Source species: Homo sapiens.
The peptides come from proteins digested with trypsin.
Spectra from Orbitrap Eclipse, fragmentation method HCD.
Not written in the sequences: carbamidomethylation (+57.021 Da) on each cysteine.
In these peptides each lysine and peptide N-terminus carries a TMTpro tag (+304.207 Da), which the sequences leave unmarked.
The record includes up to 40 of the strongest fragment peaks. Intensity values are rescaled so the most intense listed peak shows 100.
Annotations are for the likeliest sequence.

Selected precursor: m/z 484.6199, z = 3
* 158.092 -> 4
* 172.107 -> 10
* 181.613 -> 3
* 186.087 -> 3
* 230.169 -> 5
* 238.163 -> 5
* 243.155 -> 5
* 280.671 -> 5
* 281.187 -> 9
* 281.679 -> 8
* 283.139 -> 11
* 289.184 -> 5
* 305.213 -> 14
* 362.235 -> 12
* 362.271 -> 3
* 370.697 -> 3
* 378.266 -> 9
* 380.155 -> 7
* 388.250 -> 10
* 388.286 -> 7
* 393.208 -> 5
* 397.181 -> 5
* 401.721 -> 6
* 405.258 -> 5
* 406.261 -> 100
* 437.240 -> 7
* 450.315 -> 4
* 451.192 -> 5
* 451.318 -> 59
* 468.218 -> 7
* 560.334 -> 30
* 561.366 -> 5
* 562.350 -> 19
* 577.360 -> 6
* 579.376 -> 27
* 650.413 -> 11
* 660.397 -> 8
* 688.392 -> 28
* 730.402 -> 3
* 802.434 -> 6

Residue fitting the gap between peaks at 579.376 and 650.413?
The residue mass of alanine (A) is 71.037, which matches the gap of 71.037.

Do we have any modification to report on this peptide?
No, there is none to report.

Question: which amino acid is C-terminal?
Lysine [K].

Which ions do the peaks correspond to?
| m/z | ion |
|---|---|
| 451.318 | y1 |
| 579.376 | y2 |
| 650.413 | y3 |
| 406.261 | b1 |
| 560.334 | b3 |
| 688.392 | b4 |
| 802.434 | b5 |
| 561.366 | y2-H2O |
| 562.350 | y2-NH3 |
| 281.679 | y2-NH3++ |
| 378.266 | a1 |
| 660.397 | a4 |
| 158.092 | int. GQ-CO |
| 186.087 | int. GQ |
| 283.139 | int. PGQ |
| 397.181 | int. PGQN |
| 468.218 | int. PGQNA |
| 305.213 | tag ion |

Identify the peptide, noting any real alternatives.
TPGQNAQK
Conf.: 99%

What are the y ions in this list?
y1, y2 and y3.